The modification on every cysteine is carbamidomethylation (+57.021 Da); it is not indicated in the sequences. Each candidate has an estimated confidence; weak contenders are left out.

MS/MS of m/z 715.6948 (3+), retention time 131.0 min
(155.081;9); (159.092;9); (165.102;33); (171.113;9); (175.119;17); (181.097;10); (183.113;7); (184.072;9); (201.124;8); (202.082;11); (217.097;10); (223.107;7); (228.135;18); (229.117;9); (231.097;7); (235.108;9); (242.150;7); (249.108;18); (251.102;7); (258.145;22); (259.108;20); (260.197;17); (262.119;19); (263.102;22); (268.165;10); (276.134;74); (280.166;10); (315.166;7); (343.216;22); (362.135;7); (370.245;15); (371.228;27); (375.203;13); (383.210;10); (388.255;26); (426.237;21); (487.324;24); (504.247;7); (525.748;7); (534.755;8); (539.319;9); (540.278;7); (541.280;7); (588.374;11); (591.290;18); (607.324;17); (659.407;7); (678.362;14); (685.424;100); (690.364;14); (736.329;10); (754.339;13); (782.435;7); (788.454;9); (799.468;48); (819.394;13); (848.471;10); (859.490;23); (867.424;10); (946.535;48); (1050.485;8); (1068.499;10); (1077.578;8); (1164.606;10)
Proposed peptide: FQVESYLNSMFNPTVQLK [99%]
Mods: none; Calculated mass: 2144.0612 Da; Precursor error: +0.6 ppm; Matched intensity: 64%; Observed mass: 2144.063 Da; Residues whose order the peaks leave open: F1-Q2, S5-Y6, L17-K18
Identified fragments:
260.197: y2
388.255: y3
487.324: y4
588.374: y5
685.424: y6
343.216: y6++
799.468: y7
946.535: y8
1077.578: y9
1164.606: y10
276.134: b2
375.203: b3
504.247: b4
754.339: b6
867.424: b7
1068.499: b9
370.245: y3-H2O
371.228: y3-NH3
782.435: y7-NH3
259.108: b2-NH3
736.329: b6-H2O
1050.485: b9-H2O
183.113: TV-H2O internal
184.072: NS-H2O internal
201.124: TV internal
202.082: NS internal
223.107: SY-CO internal
228.135: QV internal
229.117: VE internal
242.150: QL internal
251.102: SY internal
262.119: FN internal
315.166: LNS internal
426.237: PTVQ internal
539.319: PTVQL internal
Likely interfering peptide: TGVLIGSGIGGLGSIAETANLIK, charge 3, m/z 714.41; its peaks: b3 258.145, y6 659.407, y7 788.454, y8 859.490

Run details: Species in the dataset: Alteromonas macleodii and Ruegeria pomeroyi DSS-3. Sample conditions: strain: DSS-3; material: cells; medium: acetate. Protease: trypsin. The data come from Orbitrap Fusion.